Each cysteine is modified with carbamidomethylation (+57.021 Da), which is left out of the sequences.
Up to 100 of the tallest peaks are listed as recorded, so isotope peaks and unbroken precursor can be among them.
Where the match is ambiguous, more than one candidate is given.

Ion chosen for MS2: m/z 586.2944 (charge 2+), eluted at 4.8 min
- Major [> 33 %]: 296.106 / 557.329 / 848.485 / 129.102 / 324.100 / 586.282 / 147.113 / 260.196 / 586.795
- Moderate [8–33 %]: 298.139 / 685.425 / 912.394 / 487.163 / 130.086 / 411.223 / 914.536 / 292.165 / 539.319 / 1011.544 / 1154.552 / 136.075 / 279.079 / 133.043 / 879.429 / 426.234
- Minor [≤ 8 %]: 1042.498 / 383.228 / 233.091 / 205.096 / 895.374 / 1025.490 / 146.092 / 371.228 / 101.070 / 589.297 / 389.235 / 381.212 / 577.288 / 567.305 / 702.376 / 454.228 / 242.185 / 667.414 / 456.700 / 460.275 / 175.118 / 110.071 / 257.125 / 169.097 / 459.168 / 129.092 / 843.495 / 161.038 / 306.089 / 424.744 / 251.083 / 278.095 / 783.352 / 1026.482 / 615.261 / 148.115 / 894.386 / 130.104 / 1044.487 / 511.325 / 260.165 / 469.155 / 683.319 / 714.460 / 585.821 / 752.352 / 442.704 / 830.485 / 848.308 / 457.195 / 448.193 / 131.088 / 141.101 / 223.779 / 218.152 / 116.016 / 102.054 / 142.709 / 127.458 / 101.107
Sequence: CYYKPAEIK
P(correct): 99%
Alternative assignments: none found
Mods: only the fixed ones
Calculated mass: 1170.5743 Da
Backbone bonds with an ion: 8 of 8
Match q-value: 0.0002
Neutral mass: 1170.574 Da
Ions assigned:
mz,ion
101.107,imm K
102.054,imm E
129.102,y1-H2O
130.086,y1-NH3
130.104,y1-H2O isotope
131.088,y1-NH3 isotope
133.043,a1
136.075,imm Y
141.101,internal PA-CO
147.113,y1
148.115,y1 isotope
169.097,internal PA
242.185,y2-H2O
260.196,y2
292.165,internal YK
296.106,a2
298.139,internal PAE
306.089,b2-H2O
324.100,b2
371.228,y3-H2O
389.235,y3
411.223,internal PAEI
424.744,y7++
426.234,internal KPAE
448.193,b7-NH3++
456.700,b7++
459.168,a3
460.275,y4
469.155,b3-H2O
487.163,b3
539.319,y5-H2O
557.329,y5
577.288,precursor-H2O++
615.261,b4
667.414,y6-H2O
685.425,y6
783.352,b6
830.485,y7-H2O
848.485,y7
894.386,b7-H2O
895.374,b7-NH3
912.394,b7
1011.544,y8
1025.490,b8

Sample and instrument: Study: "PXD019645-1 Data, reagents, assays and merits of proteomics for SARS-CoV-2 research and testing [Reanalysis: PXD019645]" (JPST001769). Digestion was done with trypsin. Instrument of acquisition: Orbitrap Fusion Lumos.